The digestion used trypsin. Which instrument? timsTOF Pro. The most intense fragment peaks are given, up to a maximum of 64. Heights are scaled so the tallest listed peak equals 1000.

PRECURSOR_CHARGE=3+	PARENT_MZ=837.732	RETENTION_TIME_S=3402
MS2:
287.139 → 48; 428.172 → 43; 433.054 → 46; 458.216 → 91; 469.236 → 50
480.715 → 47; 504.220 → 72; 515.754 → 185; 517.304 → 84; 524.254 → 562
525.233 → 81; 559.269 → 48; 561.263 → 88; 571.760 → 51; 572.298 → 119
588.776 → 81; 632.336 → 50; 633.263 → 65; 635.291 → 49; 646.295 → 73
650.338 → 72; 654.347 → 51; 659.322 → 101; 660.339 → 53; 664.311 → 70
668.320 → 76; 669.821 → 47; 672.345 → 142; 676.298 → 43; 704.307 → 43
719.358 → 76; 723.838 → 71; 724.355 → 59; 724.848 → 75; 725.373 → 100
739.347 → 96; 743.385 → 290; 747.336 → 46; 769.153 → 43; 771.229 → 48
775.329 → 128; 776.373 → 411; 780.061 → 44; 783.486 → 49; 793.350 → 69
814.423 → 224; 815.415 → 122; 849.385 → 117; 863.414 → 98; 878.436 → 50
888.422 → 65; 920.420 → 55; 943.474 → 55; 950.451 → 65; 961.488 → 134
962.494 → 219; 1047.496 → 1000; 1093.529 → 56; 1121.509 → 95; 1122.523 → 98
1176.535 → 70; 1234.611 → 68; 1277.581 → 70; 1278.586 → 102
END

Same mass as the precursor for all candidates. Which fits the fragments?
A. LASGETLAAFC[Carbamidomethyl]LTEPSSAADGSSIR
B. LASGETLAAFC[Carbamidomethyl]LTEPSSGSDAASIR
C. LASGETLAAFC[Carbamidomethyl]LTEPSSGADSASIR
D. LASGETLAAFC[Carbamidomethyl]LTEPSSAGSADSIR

Select B (LASGETLAAFC[Carbamidomethyl]LTEPSSGSDAASIR). Matched b and y fragment ions: 17 for A, 20 for B, 18 for C and 17 for D.

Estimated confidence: firm
Ions assigned:
y5	517.304
y6	632.336
y7	719.358
y8	776.373
y9	863.414
y10	950.451
y11	1047.496
y11^2	524.254
y12	1176.535
y12^2	588.776
y13	1277.581
y16^2	849.385
y18^2	920.420
b5	458.216
b6	559.269
b7	672.345
b8	743.385
b9	814.423
b10	961.488
b11	1121.509
b12	1234.611
b7-H2O	654.347
b8-H2O	725.373
b10-H2O	943.474
a11	1093.529
y13 M+1	1278.586